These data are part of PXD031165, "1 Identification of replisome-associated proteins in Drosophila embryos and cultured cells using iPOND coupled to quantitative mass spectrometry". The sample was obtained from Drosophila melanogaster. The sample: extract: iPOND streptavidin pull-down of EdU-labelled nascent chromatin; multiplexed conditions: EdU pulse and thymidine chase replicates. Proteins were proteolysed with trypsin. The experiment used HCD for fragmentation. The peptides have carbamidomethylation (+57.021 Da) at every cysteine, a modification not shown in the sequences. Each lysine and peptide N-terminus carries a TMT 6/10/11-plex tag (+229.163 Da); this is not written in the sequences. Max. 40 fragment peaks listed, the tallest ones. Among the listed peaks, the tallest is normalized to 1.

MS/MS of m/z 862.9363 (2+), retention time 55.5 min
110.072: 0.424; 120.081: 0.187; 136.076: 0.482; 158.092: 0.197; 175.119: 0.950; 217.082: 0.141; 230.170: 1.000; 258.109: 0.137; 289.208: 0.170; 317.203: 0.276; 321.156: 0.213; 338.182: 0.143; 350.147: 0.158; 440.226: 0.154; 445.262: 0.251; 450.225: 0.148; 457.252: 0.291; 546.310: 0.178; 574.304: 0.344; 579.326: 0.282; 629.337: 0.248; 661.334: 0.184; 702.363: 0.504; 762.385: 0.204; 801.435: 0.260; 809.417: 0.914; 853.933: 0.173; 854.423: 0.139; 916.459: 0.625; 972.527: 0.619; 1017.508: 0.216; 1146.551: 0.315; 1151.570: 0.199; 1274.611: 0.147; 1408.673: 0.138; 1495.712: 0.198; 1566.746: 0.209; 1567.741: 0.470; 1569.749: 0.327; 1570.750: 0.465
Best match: SQEQVDTEQLYR
Match probability: 0.99
Modifications: only the fixed ones | Theoretical neutral mass: 1723.8580 Da | Error: +0.0 ppm | Cleavages seen: 11 of 11 | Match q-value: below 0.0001 | Measured neutral mass: 1723.858 Da
Marked peaks: 230.17: whole tag, 175.12: y1, 809.42: y6, 916.46: b6, 702.36: b4, 136.08: imm. Y, 574.30: b3, 1146.55: b8, 579.33: y4, 317.20: b1, 801.44: b5, 445.26: b2, 1017.51: b7, 321.16: y2-NH3, 1151.57: y9, 158.09: y1-NH3, 546.31: a3, 853.93: p-H2O++, 289.21: a1, 1274.61: b9, 338.18: y2, 217.08: internal-DT, 854.42: p-NH3++, 1408.67: y11, 258.11: internal-QE